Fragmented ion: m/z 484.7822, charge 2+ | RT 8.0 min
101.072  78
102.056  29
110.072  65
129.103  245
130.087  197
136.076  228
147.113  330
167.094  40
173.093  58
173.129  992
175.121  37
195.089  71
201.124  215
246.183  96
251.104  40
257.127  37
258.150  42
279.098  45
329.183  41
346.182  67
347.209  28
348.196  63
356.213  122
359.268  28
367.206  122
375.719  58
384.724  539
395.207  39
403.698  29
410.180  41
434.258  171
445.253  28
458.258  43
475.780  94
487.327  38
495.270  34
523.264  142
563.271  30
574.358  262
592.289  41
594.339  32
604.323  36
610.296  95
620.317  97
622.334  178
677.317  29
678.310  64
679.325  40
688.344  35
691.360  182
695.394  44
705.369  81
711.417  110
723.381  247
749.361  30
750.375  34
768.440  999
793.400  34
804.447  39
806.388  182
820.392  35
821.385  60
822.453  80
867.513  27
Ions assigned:
147.113	y1 +K
246.183	y2 +V
359.268	y3 +L
487.327	y4 +Q
574.358	y5 +S
711.417	y6 +H
356.213	y6++
768.440	y7 +G
384.724	y7++
867.513	y8 +V
434.258	y8++
201.124	b2 +TV
258.150	b3 +G
395.207	b4 +H
610.296	b6 +SQ
723.381	b7 +L
822.453	b8 +V
129.103	y1-H2O
130.087	y1-NH3
347.209	y6-H2O++
375.719	y7-H2O++
592.289	b6-H2O
705.369	b7-H2O
804.447	b8-H2O
173.129	a2
475.780	parent-H2O++
167.094	int. GH-CO
195.089	int. GH
329.183	int. SQL
410.180	int. GHSQ
101.072	imm Q
110.072	imm H
Ranking: {"TVGHSQLVK": 0.99}
Chemical formula: C42H73N13O13 | Monoisotopic mass: 967.5451 Da | Organism: Nitratidesulfovibrio vulgaris | Measured neutral mass: 967.550 Da

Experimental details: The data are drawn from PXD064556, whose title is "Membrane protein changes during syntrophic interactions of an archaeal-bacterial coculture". The study covers Nitratidesulfovibrio vulgaris str. Hildenborough and Methanococcus maripaludis S2. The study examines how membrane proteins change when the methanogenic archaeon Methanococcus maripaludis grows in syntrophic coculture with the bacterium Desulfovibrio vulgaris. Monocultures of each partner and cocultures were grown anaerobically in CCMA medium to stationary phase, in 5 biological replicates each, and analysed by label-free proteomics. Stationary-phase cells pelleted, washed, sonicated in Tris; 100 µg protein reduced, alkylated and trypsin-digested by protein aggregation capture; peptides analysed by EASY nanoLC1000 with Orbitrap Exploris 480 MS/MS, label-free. Experimental condition: material: whole cells; medium: CCMA medium, anaerobic, 37 °C; time: stationary phase. The protease here was trypsin. The peptide ions were fragmented by HCD; the mass spectrometer was Orbitrap Exploris 480.